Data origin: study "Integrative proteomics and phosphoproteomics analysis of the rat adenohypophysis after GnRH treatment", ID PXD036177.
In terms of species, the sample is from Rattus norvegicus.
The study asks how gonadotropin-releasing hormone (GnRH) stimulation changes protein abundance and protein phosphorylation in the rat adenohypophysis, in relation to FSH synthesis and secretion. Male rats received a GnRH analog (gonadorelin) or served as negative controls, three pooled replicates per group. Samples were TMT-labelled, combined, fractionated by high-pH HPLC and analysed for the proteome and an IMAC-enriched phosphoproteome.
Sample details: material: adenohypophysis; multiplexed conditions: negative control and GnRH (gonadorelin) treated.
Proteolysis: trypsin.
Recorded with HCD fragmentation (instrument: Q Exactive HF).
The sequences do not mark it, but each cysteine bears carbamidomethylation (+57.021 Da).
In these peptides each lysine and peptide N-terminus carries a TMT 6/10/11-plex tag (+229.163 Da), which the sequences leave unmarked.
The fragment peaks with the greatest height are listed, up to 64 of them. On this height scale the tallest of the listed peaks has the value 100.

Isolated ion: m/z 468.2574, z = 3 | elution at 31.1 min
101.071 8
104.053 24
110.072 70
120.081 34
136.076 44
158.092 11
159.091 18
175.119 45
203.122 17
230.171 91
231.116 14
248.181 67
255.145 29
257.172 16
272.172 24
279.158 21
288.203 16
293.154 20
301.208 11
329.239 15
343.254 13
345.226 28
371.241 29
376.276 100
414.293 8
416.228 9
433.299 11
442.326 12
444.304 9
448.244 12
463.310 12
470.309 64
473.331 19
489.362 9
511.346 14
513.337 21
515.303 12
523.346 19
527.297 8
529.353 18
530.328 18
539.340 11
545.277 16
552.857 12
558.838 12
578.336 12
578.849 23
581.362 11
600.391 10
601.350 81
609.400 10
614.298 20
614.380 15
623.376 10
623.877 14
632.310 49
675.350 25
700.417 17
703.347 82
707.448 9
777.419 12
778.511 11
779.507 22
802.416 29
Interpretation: GEESAVMVVPR
Est. probability: 99%
Calculated monoisotopic mass: 1401.7489 Da; Precursor mass error: +1.1 ppm; Bond coverage: 8 of 10; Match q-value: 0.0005
Fragment assignments: M immonium 104.053, y1-NH3 158.092, y1 175.119, whole tag 230.171, y2-NH3 255.145, y2 272.172, y3 371.241, y4 470.309, b3 545.277, y5 601.350, b4-H2O 614.298, b4 632.310, a5 675.350, y6 700.417, b5 703.347, b6 802.416